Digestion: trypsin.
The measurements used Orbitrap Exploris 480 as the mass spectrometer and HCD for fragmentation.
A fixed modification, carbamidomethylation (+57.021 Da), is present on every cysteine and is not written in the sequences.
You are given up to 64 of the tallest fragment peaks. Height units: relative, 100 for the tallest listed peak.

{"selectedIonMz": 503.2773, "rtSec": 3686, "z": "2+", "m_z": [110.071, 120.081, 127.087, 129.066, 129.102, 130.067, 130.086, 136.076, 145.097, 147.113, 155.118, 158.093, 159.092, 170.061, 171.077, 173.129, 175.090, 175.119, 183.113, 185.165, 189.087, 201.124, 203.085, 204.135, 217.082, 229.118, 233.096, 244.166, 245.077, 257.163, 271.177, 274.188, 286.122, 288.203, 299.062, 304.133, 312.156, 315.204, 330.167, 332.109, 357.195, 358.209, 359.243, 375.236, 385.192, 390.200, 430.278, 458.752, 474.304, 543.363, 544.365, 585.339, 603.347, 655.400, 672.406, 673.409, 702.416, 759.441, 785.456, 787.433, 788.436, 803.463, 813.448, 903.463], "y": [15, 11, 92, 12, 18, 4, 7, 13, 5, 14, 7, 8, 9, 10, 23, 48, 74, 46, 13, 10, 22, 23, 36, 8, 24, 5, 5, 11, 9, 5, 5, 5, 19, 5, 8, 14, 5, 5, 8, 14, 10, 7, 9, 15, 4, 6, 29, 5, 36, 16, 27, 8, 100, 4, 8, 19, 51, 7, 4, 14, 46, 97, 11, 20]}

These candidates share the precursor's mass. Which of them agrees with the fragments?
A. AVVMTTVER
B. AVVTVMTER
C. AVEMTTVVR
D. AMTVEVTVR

Answer D: AMTVEVTVR. Matched b and y ions: 1 for A, 1 for B, 3 for C and 9 for D.

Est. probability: 0.90
Explained peaks: 158.09 -> y1-NH3 | 173.13 -> int. TV-CO | 175.09 -> a2 | 175.12 -> y1 | 183.11 -> int. TV-H2O | 201.12 -> int. TV | 203.09 -> b2 | 229.12 -> int. VE | 233.10 -> int. MT | 257.16 -> y2-NH3 | 274.19 -> y2 | 286.12 -> b3-H2O | 304.13 -> b3 | 312.16 -> int. TVE-H2O | 330.17 -> int. TVE | 358.21 -> y3-NH3 | 375.24 -> y3 | 385.19 -> b4-H2O | 458.75 -> y8-H2O++ | 474.30 -> y4 | 585.34 -> y5-H2O | 603.35 -> y5 | 702.42 -> y6 | 785.46 -> y7-H2O | 803.46 -> y7
Probably mixed in: TDDELAALR, 2+, precursor 502.26. Ions: 217.08 -> b2 | 288.20 -> y2 | 332.11 -> b3 | 359.24 -> y3 | 430.28 -> y4 | 543.36 -> y5 | 672.41 -> y6 | 787.43 -> y7